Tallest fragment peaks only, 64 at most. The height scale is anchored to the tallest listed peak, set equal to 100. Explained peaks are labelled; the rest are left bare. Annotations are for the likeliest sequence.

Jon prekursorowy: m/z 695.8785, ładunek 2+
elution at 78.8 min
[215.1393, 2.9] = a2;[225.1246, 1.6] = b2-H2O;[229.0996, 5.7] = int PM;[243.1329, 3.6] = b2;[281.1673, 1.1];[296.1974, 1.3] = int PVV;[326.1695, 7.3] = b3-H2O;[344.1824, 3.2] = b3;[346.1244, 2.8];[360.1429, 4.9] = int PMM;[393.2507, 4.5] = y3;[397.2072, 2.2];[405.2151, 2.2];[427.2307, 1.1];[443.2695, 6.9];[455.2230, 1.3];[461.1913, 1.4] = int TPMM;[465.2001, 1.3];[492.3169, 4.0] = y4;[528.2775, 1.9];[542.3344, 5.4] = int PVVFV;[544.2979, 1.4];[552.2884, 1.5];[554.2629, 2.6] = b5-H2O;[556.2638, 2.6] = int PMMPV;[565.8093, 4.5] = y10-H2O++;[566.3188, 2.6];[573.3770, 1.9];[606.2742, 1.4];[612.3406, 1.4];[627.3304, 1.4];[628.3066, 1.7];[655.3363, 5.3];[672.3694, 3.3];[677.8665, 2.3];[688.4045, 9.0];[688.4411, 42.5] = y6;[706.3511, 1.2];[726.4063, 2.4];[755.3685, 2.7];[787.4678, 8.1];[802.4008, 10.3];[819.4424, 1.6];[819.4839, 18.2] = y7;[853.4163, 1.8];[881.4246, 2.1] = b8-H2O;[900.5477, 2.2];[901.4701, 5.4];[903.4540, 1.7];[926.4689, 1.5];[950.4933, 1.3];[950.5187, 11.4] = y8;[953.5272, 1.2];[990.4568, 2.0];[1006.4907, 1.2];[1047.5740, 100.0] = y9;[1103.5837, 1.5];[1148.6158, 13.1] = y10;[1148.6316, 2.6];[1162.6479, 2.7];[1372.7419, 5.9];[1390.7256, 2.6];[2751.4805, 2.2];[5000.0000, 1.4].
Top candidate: ELTPMMPVVFVK
Match confidence: very high
Molecular formula: C65H107N13O16S2 | Calculated monoisotopic mass: 1389.7400 Da | Mass error: +1.7 ppm | Explained intensity: 67% | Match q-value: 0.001 | Precursor neutral mass: 1389.742 Da | Residues the ladder does not order: E1-L2, P7-V8, F10-K12

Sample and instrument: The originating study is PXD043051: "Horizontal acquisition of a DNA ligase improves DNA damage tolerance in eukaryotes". The sample was taken from Adineta vaga. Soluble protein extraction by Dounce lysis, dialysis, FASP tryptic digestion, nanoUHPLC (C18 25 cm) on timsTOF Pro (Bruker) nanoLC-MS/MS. The sample: material: whole animal soluble protein extract. enzyme=trypsin. The mass spectrometer was timsTOF Pro.